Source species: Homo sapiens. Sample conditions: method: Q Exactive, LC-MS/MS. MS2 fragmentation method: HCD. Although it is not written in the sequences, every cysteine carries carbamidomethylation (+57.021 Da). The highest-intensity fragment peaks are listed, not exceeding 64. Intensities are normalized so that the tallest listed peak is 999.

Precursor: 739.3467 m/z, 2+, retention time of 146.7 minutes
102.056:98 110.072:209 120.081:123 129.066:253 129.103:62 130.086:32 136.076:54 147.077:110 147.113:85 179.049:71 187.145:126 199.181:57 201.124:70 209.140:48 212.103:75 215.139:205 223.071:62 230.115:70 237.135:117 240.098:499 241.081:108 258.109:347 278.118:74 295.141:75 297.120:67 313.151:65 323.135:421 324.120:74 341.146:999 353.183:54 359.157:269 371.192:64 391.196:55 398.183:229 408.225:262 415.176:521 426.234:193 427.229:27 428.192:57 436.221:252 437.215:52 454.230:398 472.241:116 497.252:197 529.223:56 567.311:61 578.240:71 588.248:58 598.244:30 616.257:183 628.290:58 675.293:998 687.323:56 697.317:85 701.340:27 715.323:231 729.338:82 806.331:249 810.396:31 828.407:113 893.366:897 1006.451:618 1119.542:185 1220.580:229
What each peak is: 179.049: y1 +C | 278.118: y2 +V | 415.176: y3 +H | 578.240: y4 +Y | 675.293: y5 +P | 806.331: y6 +M | 893.366: y7 +S | 1006.451: y8 +I | 1119.542: y9 +L | 1220.580: y10 +T | 258.109: b2 +EQ | 359.157: b3 +T | 472.241: b4 +L | 240.098: b2-H2O | 241.081: b2-NH3 | 341.146: b3-H2O | 454.230: b4-H2O | 567.311: b5-H2O | 102.056: a1 | 230.115: a2 | 187.145: internal TL-CO | 201.124: internal IS | 209.140: internal HV-CO | 215.139: internal TL | 237.135: internal HV | 398.183: internal PYH | 497.252: internal PYHV | 529.223: internal MPYH | 110.072: imm(H) | 136.076: imm(Y)
Putative IDs:
1) EQTLISMPYHVC (very strong)
Modified residues: only the fixed ones; Elemental formula: C64H100N16O20S2; Theoretical neutral mass: 1476.6741 Da; Precursor error: +3.2 ppm; Share of listed intensity explained: 70%; Protein match: Translocation protein SEC63 homolog (SEC63, Q9UGP8); Organism: Homo sapiens; Measured neutral mass: 1476.679 Da; Order not fixed by the main ion series: E1-Q2